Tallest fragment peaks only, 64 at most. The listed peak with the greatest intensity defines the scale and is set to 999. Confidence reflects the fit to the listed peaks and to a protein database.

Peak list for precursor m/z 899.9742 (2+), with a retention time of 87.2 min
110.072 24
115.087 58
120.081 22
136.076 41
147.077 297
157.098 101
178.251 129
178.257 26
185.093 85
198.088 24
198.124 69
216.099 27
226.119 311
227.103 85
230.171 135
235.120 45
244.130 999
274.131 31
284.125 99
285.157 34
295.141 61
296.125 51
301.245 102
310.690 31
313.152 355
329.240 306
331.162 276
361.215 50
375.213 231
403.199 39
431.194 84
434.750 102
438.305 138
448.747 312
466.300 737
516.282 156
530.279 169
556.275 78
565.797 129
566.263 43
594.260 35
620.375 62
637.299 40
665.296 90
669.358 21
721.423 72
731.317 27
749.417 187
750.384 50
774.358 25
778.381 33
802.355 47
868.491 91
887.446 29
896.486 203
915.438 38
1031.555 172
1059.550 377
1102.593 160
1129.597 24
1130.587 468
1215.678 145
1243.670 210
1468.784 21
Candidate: [TMT6plex]-VHPGEFYALPQSPQ
Confidence: secure
Molecular formula: C81[13C]4H124N19[15N]O23; Monoisotopic mass: 1797.9253 Da; Error: +4.8 ppm; Matched intensity: 80%; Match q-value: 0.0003; Organism: Desulfitobacterium hafniense; Neutral mass: 1797.934 Da; Order not fixed by the main ion series: P3-G4, P10-Q11
Fragment ions: 244.13 [y2] | 466.30 [b2] | 1130.59 [b8] | 1059.55 [b7] | 313.15 [y3-H2O] | 226.12 [y2-H2O] | 329.24 [b1] | 147.08 [y1] | 331.16 [y3] | 1243.67 [b9] | 896.49 [b6] | 749.42 [b5] | 1031.56 [a7] | 530.28 [b7^2] | 1102.59 [a8] | 1215.68 [a9] | 438.31 [a2] | 230.17 [cleaved tag] | 565.80 [b8^2] | 301.25 [a1] | 157.10 [int SP-CO] | 284.13 [int PGE] | 868.49 [a6] | 665.30 [int PGEFYA] | 227.10 [y2-NH3] | 185.09 [int SP] | 431.19 [int PGEF] | 556.28 [y5] | 721.42 [a5] | 620.38 [b4] | 235.12 [int HP] | 136.08 [Y immonium] | 594.26 [int PGEFY] | 216.10 [int QS] | 110.07 [H immonium] | 198.09 [int QS-H2O] | 120.08 [F immonium] | 1468.78 [b11] | 669.36 [y6]

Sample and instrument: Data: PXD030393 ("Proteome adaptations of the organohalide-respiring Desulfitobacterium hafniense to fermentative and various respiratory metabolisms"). The sample was sourced from Desulfitobacterium hafniense DCB-2. Sample details: strain: DCB-2; material: cells; extract: OFF-Gel peptide fraction; fraction: 04. Enzymatic digestion was performed using trypsin. Fragmentation was carried out by HCD, with Orbitrap Fusion Lumos as the instrument.